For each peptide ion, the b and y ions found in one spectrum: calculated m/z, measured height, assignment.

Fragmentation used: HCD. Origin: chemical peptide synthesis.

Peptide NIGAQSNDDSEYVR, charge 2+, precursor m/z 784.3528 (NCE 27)
175.119 <14> = y1, 228.134 <59> = b2, 274.187 <8> = y2,
285.156 <31> = b3, 356.193 <19> = b4, 437.251 <13> = y3,
484.251 <7> = b5, 542.731 <1> = y9++, 566.293 <5> = y4,
571.283 <3> = b6, 606.760 <10> = y10++, 642.279 <3> = y11++,
653.325 <16> = y5, 670.789 <10> = y12++, 685.326 <1> = b7,
727.331 <16> = y13++, 768.352 <15> = y6, 800.353 <1> = b8,
883.379 <17> = y7, 915.380 <1> = b9, 997.422 <27> = y8,
1002.412 <1> = b10, 1084.454 <80> = y9, 1131.455 <1> = b11,
1212.513 <38> = y10, 1283.550 <20> = y11, 1340.571 <100> = y12,
1393.587 <1> = b13

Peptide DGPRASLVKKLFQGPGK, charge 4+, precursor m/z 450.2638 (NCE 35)
147.113 <37> = y1, 151.097 <13> = y3++, 173.056 <14> = b2,
179.608 <6> = y4++, 204.134 <26> = y2, 213.608 <3> = b4++,
243.637 <1> = y5++, 249.127 <3> = b5++, 292.643 <13> = b6++,
301.187 <47> = y3, 317.171 <3> = y6++, 334.875 <2> = y9+++,
349.185 <6> = b7++, 358.208 <100> = y4, 367.897 <10> = y10+++,
405.592 <10> = y11+++, 426.210 <4> = b4, 434.603 <3> = y12+++,
437.761 <23> = y8++, 438.263 <15> = b12+++, 458.282 <3> = y13+++,
486.267 <18> = y5, 497.247 <7> = b5, 499.956 <3> = b14+++,
501.808 <67> = y9++, 510.316 <3> = y14+++, 526.814 <7> = b10++,
532.307 <2> = b15+++, 542.667 <38> = y15+++, 551.343 <33> = y10++,
561.674 <21> = y16+++, 583.356 <15> = b11++, 584.279 <45> = b6,
607.885 <10> = y11++, 633.336 <22> = y6, 656.890 <4> = b12++,
686.919 <2> = y13++, 697.363 <46> = b7, 720.920 <4> = b13++,
746.420 <29> = y7, 749.430 <9> = b14++, 796.431 <13> = b8,
874.515 <21> = y8, 924.526 <5> = b9, 1002.609 <3> = y9

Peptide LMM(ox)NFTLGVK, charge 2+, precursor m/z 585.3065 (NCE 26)
147.113 <49> = y1, 245.132 <33> = b2, 246.181 <10> = y2,
303.203 <22> = y3, 463.244 <46> = y8++, 517.334 <14> = y5,
528.764 <75> = y9++, 778.446 <50> = y7, 925.481 <100> = y8,
1023.500 <11> = b9, 1056.522 <11> = y9

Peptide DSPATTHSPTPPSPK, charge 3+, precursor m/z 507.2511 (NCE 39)
147.113 <20> = y1, 203.066 <12> = b2, 244.166 <52> = y2,
263.155 <6> = y5++, 331.198 <9> = y3, 362.205 <1> = y7++,
428.250 <12> = y4, 474.251 <4> = y9++, 498.225 <10> = b10++,
525.303 <100> = y5, 575.299 <4> = y11++, 595.278 <11> = b12++,
610.817 <7> = y12++, 626.351 <11> = y6, 659.344 <4> = y13++,
723.404 <27> = y7, 810.436 <24> = y8, 947.495 <5> = y9,
1048.542 <2> = y10

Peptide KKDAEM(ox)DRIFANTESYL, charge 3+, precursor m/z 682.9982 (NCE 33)
129.102 <100> = b2++, 132.102 <66> = y1, 257.197 <15> = b2,
295.165 <60> = y2, 372.224 <8> = b3, 382.197 <3> = y3,
443.261 <3> = b4, 495.737 <5> = b8++, 552.279 <9> = b9++,
572.304 <5> = b5, 625.814 <13> = b10++, 661.332 <33> = b11++,
718.354 <47> = b12++, 768.877 <27> = b13++, 833.399 <33> = b14++,
876.915 <32> = b15++, 958.446 <7> = b16++, 1103.551 <3> = b9

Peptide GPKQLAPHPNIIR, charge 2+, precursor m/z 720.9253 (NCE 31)
155.081 <12> = b2, 175.119 <10> = y1, 283.176 <16> = b3,
288.203 <3> = y2, 401.287 <1> = y3, 411.235 <18> = b4,
423.751 <1> = y7++, 515.330 <1> = y4, 515.811 <1> = y9++,
524.319 <14> = b5, 579.841 <2> = y10++, 595.356 <28> = b6,
612.383 <21> = y5, 643.888 <8> = y11++, 692.409 <5> = b7,
692.415 <5> = y12++, 749.442 <5> = y6, 829.468 <11> = b8,
846.494 <100> = y7, 917.532 <46> = y8, 1030.616 <33> = y9,
1040.564 <1> = b10, 1158.674 <21> = y10, 1266.732 <3> = b12,
1286.769 <5> = y11

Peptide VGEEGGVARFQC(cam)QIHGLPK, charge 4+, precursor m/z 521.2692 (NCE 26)
147.113 <3> = y1, 157.097 <20> = b2, 244.166 <8> = y2,
276.169 <2> = y5++, 286.140 <6> = b3, 414.271 <3> = y4,
415.182 <4> = b4, 461.915 <1> = y11+++, 476.755 <1> = y8++,
485.594 <5> = y12+++, 518.617 <5> = y13+++, 537.624 <6> = y14+++,
540.785 <1> = y9++, 551.330 <6> = y5, 556.631 <44> = y15+++,
599.646 <30> = y16+++, 613.637 <2> = b17+++, 614.319 <4> = y10++,
642.660 <20> = y17+++, 661.667 <100> = y18+++, 664.414 <2> = y6,
692.369 <2> = y11++, 727.888 <10> = y12++, 777.422 <4> = y13++,
805.933 <6> = y14++, 834.444 <25> = y15++, 898.965 <19> = y16++

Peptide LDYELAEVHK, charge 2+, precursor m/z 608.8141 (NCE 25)
147.113 <13> = y1, 229.118 <47> = b2, 284.172 <24> = y2,
348.706 <1> = y6++, 383.240 <12> = y3, 392.182 <19> = b3,
494.759 <100> = y8++, 512.283 <22> = y4, 521.224 <32> = b4,
552.272 <32> = y9++, 583.320 <69> = y5, 634.308 <8> = b5,
696.404 <80> = y6, 705.345 <5> = b6, 825.446 <52> = y7,
834.388 <4> = b7, 933.456 <5> = b8, 988.510 <67> = y8,
1070.515 <10> = b9, 1103.537 <32> = y9